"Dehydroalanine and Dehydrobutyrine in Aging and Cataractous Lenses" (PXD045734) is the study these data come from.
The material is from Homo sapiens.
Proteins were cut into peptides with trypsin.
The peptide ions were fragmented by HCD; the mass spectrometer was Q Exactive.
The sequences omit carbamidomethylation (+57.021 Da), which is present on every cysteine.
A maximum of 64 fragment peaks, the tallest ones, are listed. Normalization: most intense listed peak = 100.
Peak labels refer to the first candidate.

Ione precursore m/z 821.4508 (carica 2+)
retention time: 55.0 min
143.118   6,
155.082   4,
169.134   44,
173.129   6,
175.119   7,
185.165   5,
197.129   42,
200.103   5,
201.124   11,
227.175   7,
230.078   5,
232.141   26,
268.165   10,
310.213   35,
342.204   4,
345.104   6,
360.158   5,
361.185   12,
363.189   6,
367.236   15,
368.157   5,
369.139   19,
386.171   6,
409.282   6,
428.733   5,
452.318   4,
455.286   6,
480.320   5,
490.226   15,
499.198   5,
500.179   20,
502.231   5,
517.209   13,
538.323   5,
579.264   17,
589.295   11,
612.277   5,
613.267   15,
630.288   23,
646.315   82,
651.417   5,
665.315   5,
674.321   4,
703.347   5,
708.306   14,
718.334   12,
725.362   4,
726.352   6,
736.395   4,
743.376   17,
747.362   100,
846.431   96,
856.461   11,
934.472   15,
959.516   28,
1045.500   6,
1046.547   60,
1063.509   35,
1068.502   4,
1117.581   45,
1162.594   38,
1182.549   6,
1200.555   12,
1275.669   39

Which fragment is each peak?
ion	m/z
y3	363.189
y5	579.264
y6	708.306
y8	934.472
y9	1063.509
y10	1162.594
y11	1275.669
y13++	736.395
b3	268.165
b4	367.236
b5	480.320
y9-H2O	1045.500
a2	143.118

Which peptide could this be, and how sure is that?
GLPVLVELLQ(deam)SETDK (99%)